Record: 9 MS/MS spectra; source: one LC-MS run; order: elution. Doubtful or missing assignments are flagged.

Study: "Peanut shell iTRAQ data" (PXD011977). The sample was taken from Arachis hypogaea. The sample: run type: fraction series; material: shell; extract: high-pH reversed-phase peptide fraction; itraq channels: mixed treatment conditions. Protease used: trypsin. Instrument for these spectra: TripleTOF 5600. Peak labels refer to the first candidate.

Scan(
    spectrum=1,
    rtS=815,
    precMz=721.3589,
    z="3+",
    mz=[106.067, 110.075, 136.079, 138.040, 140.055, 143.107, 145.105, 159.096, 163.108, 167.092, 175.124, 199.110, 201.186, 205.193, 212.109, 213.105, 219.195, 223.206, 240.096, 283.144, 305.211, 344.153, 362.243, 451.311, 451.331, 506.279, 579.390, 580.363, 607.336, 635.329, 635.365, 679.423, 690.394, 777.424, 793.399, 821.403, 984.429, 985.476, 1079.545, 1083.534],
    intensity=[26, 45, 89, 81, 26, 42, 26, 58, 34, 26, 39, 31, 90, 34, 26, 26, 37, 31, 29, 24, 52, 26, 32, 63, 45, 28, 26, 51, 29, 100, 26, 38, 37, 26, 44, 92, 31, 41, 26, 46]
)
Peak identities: 451.311 is y1 +K[+304.2054], 1079.545 is y6, 506.279 is b3 +[+304.2054]-GSG, 635.329 is b4 +E, 821.403 is b5 +W, 1083.534 is b7 +YV, 690.394 is y3-17, 793.399 is a5, 136.079 is imm(Y), 305.211 is whole tag
Proposed sequence: [+304.2054]-GSGEWYVDEQQQK[+304.2054] (90%)
Calculated monoisotopic mass: 2161.0901 Da
Precursor mass error: -16.3 ppm
Measured neutral mass: 2161.055 Da

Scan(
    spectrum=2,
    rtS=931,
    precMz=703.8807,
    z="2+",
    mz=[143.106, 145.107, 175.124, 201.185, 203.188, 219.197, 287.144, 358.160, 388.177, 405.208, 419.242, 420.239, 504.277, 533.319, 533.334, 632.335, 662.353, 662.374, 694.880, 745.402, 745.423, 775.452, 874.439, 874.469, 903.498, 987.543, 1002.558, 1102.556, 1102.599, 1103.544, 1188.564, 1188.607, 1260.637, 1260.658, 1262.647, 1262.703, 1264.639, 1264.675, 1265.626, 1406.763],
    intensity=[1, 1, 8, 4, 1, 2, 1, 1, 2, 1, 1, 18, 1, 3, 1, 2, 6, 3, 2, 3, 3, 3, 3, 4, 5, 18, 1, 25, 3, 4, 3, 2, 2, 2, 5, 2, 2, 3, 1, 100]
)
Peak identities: 405.208 is y3 +TER, 504.277 is y4 +V, 632.335 is y5 +Q, 745.423 is y6 +L, 874.469 is y7 +E, 987.543 is y8 +I, 420.239 is b1 +[+304.2054]-D, 533.319 is b2 +I, 662.374 is b3 +E, 775.452 is b4 +L, 903.498 is b5 +Q, 1002.558 is b6 +V, 388.177 is y3-17, 694.880 is prec-18(2+)
Proposed sequence: [+304.2054]-DIELQVTER (99%)
Calculated monoisotopic mass: 1405.7720 Da
Precursor mass error: -17.8 ppm
Measured neutral mass: 1405.747 Da

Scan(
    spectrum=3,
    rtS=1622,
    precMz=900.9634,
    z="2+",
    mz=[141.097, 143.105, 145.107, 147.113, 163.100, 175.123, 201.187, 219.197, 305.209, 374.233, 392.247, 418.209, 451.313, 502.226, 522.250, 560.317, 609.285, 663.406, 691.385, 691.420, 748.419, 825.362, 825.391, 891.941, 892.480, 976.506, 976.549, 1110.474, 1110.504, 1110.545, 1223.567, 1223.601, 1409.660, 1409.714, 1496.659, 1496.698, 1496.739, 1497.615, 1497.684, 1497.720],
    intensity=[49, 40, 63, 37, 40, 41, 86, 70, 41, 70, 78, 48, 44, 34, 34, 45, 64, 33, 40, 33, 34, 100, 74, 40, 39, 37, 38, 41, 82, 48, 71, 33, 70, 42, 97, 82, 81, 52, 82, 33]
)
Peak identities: 825.362 is y7, 1110.504 is y10 +GLD, 1223.601 is y11 +L, 1409.660 is y12 +W, 392.247 is b1 +[+304.2054]-S, 691.420 is b3 +WL, 748.419 is b4 +G, 976.549 is b6 +LD, 418.209 is y3-17, 560.317 is b2-18, 663.406 is a3, 891.941 is prec-18(2+)
Proposed sequence: [+304.2054]-SWLGLDSESSPYR (90%)
Calculated monoisotopic mass: 1799.8997 Da
Precursor mass error: +7.0 ppm
Measured neutral mass: 1799.912 Da

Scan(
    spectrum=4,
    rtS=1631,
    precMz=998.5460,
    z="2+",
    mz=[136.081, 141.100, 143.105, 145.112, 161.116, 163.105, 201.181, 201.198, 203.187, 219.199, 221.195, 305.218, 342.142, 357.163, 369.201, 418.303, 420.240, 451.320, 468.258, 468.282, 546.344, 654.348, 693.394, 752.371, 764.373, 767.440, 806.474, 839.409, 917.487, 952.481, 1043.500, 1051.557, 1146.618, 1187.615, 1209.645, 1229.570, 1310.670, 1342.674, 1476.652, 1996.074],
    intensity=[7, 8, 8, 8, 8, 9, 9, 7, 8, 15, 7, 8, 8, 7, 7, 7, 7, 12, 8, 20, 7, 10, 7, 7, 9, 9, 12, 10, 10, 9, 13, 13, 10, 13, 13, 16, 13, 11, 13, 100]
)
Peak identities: 1043.500 is y10, 1342.674 is y13 +LSV, 468.282 is b1 +[+304.2054]-Y, 654.348 is b2 +W, 767.440 is b3 +L, 1209.645 is b8
Proposed sequence: [+304.2054]-YWLSVGAQPSEAVER (90%)
Calculated monoisotopic mass: 1995.0368 Da
Precursor mass error: +20.3 ppm
Measured neutral mass: 1995.077 Da

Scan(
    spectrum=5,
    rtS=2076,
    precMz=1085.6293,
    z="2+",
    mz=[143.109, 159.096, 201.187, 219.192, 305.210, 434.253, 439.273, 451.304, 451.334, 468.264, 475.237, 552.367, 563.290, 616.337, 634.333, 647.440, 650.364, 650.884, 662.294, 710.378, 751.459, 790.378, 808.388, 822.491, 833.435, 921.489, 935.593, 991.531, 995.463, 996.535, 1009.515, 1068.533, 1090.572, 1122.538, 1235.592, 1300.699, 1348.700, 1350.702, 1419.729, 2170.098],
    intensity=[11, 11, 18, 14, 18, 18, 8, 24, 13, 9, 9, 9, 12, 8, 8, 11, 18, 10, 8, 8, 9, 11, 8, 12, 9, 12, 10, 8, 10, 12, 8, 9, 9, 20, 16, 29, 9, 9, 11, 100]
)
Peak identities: 552.367 is y2 +TK[+304.2054], 751.459 is y4 +QA, 822.491 is y5 +A, 935.593 is y6 +I, 434.253 is b1 +[+304.2054]-E, 563.290 is b2 +E, 634.333 is b3 +A, 808.388 is b5 +SS, 921.489 is b6 +I, 1122.538 is b8 +SN, 1348.700 is b10 +II, 790.378 is b5-18, 305.210 is whole tag
Proposed sequence: [+304.2054]-EEASSISNIIAQATK[+304.2054] (99%)
Calculated monoisotopic mass: 2169.2102 Da
Precursor mass error: +15.6 ppm
Measured neutral mass: 2169.244 Da

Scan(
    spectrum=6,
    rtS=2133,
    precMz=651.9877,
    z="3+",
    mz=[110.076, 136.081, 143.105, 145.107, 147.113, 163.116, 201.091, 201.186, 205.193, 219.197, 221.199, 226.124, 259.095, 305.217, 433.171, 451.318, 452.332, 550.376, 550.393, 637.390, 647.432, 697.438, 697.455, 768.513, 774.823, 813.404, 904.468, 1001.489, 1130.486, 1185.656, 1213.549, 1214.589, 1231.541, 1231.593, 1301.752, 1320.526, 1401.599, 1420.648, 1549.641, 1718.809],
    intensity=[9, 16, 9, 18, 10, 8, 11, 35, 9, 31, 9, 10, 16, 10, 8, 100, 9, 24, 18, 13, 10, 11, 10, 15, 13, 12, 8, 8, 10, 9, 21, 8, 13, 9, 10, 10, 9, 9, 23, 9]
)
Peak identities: 451.318 is y1 +K[+304.2054], 550.393 is y2 +V, 647.432 is y3 +P
Proposed sequence: [+42.0106]-AAEESIVDSTDFPVK[+304.2054] (60%)
Measured neutral mass: 1952.941 Da

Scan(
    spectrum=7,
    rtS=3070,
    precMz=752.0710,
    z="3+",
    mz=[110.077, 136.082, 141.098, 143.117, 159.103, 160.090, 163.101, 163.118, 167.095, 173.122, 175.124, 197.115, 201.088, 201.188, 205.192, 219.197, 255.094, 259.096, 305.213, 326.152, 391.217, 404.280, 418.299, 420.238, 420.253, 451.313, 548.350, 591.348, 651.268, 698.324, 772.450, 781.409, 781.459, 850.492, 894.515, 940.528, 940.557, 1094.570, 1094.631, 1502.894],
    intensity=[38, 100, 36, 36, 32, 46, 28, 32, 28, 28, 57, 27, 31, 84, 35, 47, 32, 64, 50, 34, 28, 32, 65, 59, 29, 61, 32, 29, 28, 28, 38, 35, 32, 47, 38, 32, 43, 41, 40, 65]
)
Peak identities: 451.313 is y1 +K[+304.2054], 850.492 is y5, 418.299 is b1 +[+304.2054]-L, 894.515 is b5, 305.213 is whole tag
Proposed sequence: [+304.2054]-LYAEIAEFYAEQAK[+304.2054] (90%)
Calculated monoisotopic mass: 2253.2143 Da
Precursor mass error: -10.2 ppm
Measured neutral mass: 2253.191 Da

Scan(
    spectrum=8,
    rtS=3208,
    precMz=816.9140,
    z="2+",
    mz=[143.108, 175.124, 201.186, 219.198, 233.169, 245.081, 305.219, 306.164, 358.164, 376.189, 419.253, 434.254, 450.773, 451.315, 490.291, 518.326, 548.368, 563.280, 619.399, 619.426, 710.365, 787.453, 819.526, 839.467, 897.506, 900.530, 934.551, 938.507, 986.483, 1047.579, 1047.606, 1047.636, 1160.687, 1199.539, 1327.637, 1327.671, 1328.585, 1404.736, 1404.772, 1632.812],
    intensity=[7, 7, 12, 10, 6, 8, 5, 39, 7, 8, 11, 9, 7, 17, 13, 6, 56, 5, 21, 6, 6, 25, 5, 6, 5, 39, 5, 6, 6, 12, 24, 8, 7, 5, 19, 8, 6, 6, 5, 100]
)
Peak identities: 434.254 is b1 +[+304.2054]-E, 710.365 is b3 +EF, 986.483 is b5 +FE, 1327.671 is b8 +LLD, 1632.812 is prec
Proposed sequence: [+304.2054]-EEFFELLDMR (90%)
Calculated monoisotopic mass: 1631.8172 Da
Precursor mass error: -2.3 ppm
Measured neutral mass: 1631.813 Da
Probable co-eluting peptide: [+304.2054]-NAPSIIFIDEIDSIAPK[+304.2054]/3 at m/z 817.80, with 451.315 is y1, 490.291 is b2, 548.368 is y2, 819.526 is y5, 934.551 is y6, 1047.606 is b7, 1047.636 is y7, 1404.772 is b10

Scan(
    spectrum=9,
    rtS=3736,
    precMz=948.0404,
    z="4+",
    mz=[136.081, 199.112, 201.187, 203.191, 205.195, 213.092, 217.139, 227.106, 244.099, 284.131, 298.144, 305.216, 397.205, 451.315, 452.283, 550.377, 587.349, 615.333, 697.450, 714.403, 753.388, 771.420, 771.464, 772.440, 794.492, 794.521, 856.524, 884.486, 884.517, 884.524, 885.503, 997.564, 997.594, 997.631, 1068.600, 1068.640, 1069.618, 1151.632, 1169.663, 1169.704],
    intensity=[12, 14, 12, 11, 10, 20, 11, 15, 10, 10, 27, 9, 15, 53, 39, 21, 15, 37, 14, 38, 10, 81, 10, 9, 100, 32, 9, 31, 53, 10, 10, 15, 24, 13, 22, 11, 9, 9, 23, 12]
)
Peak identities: 451.315 is y1 +K[+304.2054], 550.377 is y2 +V, 697.450 is y3 +F, 794.521 is y4 +P, 452.283 is b1 +[+304.2054]-F, 615.333 is b2 +Y, 714.403 is b3 +V, 771.420 is b4 +G, 884.517 is b5 +L, 997.594 is b6 +L, 1068.640 is b7 +A, 1169.704 is b8 +T, 587.349 is a2, 397.205 is internal PEAV
Proposed sequence: [+304.2054]-FYVGLLATPDAGTGYVTPEAVLNEVLPFVK[+304.2054] (90%)
Calculated monoisotopic mass: 3788.0902 Da
Precursor mass error: +11.2 ppm
Measured neutral mass: 3788.132 Da